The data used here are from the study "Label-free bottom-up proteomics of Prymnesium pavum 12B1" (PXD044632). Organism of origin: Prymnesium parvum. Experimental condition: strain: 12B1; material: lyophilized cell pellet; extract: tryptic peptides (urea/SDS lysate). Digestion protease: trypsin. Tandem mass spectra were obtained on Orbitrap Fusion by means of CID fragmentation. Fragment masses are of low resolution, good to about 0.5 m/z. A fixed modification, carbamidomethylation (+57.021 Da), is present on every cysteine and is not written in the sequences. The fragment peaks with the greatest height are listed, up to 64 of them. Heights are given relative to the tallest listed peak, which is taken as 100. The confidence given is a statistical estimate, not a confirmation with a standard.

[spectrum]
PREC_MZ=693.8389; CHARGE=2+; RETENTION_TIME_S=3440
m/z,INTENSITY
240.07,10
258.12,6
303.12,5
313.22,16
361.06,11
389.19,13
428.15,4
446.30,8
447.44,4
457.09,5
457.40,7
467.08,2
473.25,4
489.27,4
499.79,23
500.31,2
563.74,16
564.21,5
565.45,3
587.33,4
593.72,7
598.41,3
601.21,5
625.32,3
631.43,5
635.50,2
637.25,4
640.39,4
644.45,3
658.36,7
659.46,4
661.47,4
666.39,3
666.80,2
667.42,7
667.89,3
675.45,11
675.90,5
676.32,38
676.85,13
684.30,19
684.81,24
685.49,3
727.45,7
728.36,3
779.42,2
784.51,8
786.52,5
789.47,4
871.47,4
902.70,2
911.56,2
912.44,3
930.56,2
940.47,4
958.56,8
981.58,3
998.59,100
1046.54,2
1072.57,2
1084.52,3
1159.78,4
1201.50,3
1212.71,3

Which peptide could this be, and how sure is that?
{"LSGMPDQANGLGAR": "99%"}

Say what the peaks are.
998.59 is y10 | 684.81 is precursor-H2O++ | 499.79 is y10++ | 389.19 is b4 | 361.06 is a4 | 240.07 is b3-H2O | 658.36 is y7 | 258.12 is b3 | 786.52 is y8 | 303.12 is y3 | 601.21 is b6 | 473.25 is y5 | 587.33 is y6 | 640.39 is y7-H2O | 659.46 is y7 iso1 | 1084.52 is b11 | 1212.71 is b13

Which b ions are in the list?
b3, b4, b6, b11 and b13.

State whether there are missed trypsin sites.
None.

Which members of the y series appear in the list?
y3, y5, y6, y7, y8 and y10.

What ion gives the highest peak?
m/z: 998.59 | Ion: y10 | Description: the last 10 residues (PDQANGLGAR), charge 1+